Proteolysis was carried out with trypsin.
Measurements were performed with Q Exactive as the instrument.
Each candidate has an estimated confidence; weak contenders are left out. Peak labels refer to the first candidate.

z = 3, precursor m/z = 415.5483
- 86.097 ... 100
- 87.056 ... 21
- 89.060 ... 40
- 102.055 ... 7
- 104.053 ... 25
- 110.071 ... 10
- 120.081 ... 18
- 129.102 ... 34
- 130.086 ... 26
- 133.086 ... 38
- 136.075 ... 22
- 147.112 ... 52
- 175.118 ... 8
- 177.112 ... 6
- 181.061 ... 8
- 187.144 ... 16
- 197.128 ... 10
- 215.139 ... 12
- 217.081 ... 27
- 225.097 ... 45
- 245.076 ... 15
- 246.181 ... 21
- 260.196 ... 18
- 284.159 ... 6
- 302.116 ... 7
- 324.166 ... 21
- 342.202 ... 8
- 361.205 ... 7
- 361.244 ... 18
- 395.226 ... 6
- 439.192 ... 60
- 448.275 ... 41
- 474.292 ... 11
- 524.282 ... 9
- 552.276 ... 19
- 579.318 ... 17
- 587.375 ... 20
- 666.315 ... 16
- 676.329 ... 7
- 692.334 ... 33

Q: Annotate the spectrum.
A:
m/z 86.097: imm L/I
m/z 87.056: imm N
m/z 104.053: imm M
m/z 110.071: imm H
m/z 129.102: y1-H2O
m/z 130.086: y1-NH3
m/z 147.112: y1
m/z 187.144: internal-TI-CO
m/z 197.128: internal-TI-H2O
m/z 215.139: internal-TI
m/z 225.097: b2
m/z 260.196: y2
m/z 324.166: b3
m/z 361.244: y3
m/z 439.192: b4
m/z 448.275: y4
m/z 524.282: a5
m/z 552.276: b5
m/z 579.318: y5
m/z 666.315: b6
m/z 676.329: y6-NH3

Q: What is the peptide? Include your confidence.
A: SHVDINMSTIK
Conf.: very strong

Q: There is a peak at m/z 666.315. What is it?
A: m/z 666.315 represents b6, namely the first 6 residues (SHVDIN), charge 1+.

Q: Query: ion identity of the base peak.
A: Identity of m/z 86.097: imm L/I - the immonium ion of leucine or isoleucine.

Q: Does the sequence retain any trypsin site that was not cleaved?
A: Missed cleavages: none.

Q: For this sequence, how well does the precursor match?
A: Calc. m/z 415.5483, error 0.0 ppm.